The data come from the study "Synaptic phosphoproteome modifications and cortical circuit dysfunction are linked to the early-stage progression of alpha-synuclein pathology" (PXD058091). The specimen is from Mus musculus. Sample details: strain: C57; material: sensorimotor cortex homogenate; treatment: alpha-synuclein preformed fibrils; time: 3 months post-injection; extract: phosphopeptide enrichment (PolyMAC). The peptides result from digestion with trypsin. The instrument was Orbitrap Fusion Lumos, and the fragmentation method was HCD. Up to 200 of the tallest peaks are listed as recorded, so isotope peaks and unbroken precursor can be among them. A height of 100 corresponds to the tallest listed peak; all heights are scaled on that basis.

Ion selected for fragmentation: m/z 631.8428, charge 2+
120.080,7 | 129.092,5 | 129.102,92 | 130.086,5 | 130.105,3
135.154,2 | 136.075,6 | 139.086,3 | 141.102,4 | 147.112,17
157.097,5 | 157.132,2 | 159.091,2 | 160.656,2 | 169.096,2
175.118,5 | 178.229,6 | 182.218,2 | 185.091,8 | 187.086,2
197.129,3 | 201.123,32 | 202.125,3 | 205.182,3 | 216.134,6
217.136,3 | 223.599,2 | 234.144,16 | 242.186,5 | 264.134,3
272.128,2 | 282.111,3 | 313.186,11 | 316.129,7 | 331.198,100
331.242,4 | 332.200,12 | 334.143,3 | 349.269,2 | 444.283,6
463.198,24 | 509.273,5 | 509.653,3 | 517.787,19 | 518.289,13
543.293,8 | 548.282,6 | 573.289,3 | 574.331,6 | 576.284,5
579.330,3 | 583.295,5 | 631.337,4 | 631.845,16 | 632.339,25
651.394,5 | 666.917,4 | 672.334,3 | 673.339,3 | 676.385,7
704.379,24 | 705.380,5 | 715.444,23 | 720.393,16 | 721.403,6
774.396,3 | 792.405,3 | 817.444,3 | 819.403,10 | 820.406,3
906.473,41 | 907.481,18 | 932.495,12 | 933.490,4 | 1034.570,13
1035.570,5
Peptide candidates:
1. DIKWEFIPSK (0.99)
Elemental formula: C61H91N13O16 | Precursor mass error: +0.3 ppm | Matched intensity: 73% | Bond coverage: 9 of 9 | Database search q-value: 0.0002 | Protein: V-type proton ATPase catalytic subunit A (Atp6v1a, P50516) | Neutral mass: 1261.671 Da
Identified fragments: imm(F) 120.08 | y1-18 129.10 | y1-17 130.09 | y1-18 13C 130.11 | y1 147.11 | PS-28 internal 157.10 | imm(W) 159.09 | PS internal 185.09 | a2 201.12 | a2 13C 202.13 | y2-18 216.13 | y2 234.14 | IK internal 242.19 | y3-18 313.19 | WE internal 316.13 | y3 331.20 | y3 13C 332.20 | y4 444.28 | WEF internal 463.20 | y8-17(2+) 509.27 | y8(2+) 517.79 | y8(2+) 13C 518.29 | b4 543.29 | y9(2+) 574.33 | WEFI internal 576.28 | prec(2+) 631.85 | b5 672.33 | y6 720.39 | y6 13C 721.40 | b6 819.40 | b6 13C 820.41 | y7 906.47 | y7 13C 907.48 | b7 932.50 | y8 1034.57 | y8 13C 1035.57